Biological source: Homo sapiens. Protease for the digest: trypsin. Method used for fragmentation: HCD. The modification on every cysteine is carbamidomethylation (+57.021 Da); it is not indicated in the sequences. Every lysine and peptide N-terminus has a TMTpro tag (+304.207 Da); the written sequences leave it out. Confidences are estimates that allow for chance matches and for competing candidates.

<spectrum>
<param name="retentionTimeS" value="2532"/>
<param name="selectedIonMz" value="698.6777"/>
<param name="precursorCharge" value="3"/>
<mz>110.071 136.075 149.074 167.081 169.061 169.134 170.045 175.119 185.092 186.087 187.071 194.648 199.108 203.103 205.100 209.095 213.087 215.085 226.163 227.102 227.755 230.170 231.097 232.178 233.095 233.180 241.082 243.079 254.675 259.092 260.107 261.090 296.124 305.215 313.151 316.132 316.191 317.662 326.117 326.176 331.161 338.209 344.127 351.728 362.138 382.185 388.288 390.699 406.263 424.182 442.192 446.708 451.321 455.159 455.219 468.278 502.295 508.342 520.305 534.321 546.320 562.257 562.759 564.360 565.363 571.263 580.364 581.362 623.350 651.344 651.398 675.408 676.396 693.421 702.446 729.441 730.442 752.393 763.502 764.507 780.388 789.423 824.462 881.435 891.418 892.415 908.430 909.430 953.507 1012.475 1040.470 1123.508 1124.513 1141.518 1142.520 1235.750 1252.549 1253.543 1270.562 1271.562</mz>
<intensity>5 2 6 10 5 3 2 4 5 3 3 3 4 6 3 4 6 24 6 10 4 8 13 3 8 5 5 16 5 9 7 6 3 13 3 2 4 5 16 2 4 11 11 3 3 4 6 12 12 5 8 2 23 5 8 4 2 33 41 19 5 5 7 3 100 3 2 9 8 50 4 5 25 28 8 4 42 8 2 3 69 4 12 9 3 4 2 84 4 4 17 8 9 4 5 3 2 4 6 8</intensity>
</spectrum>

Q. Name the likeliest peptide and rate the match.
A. TNMEEMTEMQGGK - very strong, 99%

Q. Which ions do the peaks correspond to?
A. {"186.087": "int. QG", "203.103": "int. TE-CO", "205.100": "int. MT-CO", "213.087": "int. TE-H2O", "215.085": "int. MT-H2O", "226.163": "y1++", "231.097": "int. TE", "233.095": "int. MT", "241.082": "int. EE-H2O", "243.079": "int. ME-H2O", "254.675": "y2++", "259.092": "int. EE", "260.107": "int. MQ", "261.090": "int. ME", "305.215": "whole tag", "344.127": "int. EMT-H2O", "362.138": "int. EMT", "406.263": "b1", "451.321": "y1", "502.295": "b2-H2O", "508.342": "y2", "520.305": "b2", "565.363": "y3", "623.350": "a3", "651.344": "b3", "675.408": "y4-H2O", "676.396": "y4-NH3", "693.421": "y4", "752.393": "a4", "780.388": "b4", "824.462": "y5", "881.435": "a5", "891.418": "b5-H2O", "909.430": "b5", "953.507": "y6", "1012.475": "a6", "1040.470": "b6", "1123.508": "b7-H2O", "1124.513": "b7-H2O 13C", "1141.518": "b7", "1142.520": "b7 13C", "1252.549": "b8-H2O", "1253.543": "b8-NH3", "1270.562": "b8", "1271.562": "b8 13C"}

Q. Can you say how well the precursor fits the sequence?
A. The expected m/z is 698.6769, making the error +1.2 ppm.

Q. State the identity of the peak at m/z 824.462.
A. m/z 824.462 represents y5, namely the last 5 residues (MQGGK), charge 1+.

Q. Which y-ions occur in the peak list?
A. y1, y2, y3, y4, y5 and y6.